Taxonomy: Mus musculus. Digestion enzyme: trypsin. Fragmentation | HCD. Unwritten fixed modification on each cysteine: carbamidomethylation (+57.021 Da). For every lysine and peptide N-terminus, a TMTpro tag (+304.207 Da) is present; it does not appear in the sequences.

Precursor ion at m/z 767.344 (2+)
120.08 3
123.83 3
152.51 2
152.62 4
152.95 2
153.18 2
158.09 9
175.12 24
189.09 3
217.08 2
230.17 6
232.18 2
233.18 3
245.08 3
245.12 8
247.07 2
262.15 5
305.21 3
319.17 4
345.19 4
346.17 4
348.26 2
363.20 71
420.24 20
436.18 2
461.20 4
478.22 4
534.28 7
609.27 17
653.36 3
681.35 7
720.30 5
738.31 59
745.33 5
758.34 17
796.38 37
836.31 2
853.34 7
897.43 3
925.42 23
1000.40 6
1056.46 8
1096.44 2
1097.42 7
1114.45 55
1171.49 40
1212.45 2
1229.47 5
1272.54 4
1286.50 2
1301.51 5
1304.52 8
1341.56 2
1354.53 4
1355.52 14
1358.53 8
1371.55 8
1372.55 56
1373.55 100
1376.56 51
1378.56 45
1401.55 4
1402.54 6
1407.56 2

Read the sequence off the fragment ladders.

The precursor has m/z 767.344 and charge 2+, which gives a neutral mass of 1532.673 Da.

y ladder, read from the C-terminal end, beginning with water plus a proton (19.018):
y1 175.12: +156.10 = R
y2 262.15: +87.03 = S
y3 363.20: +101.05 = T
y4 478.22: +115.02 = D
y5 609.27: +131.05 = M
y6 738.31: +129.04 = E
y7 853.34: +115.03 = D
y8 1000.40: +147.06 = F
y9 1114.45: +114.05 = N
Gap from the last y ion to MH+: 419.23 = D with the terminal +304.21

b series (read from the N-terminus; start 1.007, a proton):
b1 420.24: +419.23 = D with the terminal +304.21
b2 534.28: +114.04 = N
b3 681.35: +147.07 = F
b4 796.38: +115.03 = D
b5 925.42: +129.04 = E
b6 1056.46: +131.04 = M
b7 1171.49: +115.03 = D
b8 1272.54: +101.05 = T
From the final b ion to the whole peptide (MH+ minus water): 243.13 = a gap (could be R + S, in either order)

The peptide comes out as DNFDEMDTSR, calculated mass 1532.674 Da.

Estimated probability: 99%
Peaks accounted for: 120.08 (imm F), 158.09 (y1-NH3), 175.12 (y1), 189.09 (TS internal), 217.08 (DT internal), 245.08 (DE internal), 245.12 (y2-NH3), 247.07 (MD internal), 262.15 (y2), 305.21 (whole tag), 345.19 (y3-H2O), 346.17 (y3-NH3), 363.20 (y3), 420.24 (b1), 461.20 (y4-NH3), 478.22 (y4), 534.28 (b2), 609.27 (y5), 653.36 (a3), 681.35 (b3), 720.30 (y6-H2O), 738.31 (y6), 758.34 (precursor-H2O 2+), 796.38 (b4), 836.31 (y7-NH3), 853.34 (y7), 897.43 (a5), 925.42 (b5), 1000.40 (y8), 1056.46 (b6), 1096.44 (y9-H2O), 1097.42 (y9-NH3), 1114.45 (y9), 1171.49 (b7), 1272.54 (b8), 1341.56 (b9-H2O)